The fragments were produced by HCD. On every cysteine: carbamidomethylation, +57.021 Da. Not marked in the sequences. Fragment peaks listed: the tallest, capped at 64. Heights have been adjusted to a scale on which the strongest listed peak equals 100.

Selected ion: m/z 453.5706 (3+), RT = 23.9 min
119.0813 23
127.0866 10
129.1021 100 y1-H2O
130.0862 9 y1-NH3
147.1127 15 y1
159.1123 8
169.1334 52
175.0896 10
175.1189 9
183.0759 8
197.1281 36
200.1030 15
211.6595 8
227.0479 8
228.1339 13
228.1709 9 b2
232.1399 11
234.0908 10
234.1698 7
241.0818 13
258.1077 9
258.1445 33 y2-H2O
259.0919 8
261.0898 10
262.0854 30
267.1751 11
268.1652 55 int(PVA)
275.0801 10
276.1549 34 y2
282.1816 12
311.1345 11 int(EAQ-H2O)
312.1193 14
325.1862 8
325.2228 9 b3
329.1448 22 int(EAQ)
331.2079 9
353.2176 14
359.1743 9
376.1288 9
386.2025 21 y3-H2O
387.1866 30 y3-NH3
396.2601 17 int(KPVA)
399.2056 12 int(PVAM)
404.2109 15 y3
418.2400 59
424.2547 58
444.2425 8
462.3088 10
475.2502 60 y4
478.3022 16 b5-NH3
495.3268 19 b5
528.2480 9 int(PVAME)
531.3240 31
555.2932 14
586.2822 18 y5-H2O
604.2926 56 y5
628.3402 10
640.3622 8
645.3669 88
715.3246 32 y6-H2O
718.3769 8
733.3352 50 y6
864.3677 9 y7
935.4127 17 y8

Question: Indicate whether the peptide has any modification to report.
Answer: No, nothing to report.

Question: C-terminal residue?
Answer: Lysine, symbol K.

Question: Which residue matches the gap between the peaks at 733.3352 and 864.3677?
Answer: Spacing 131.0325 -> methionine (M), residue mass 131.0405.

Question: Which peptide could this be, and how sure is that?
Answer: VKPVAMEEAQEK
Conf.: 99%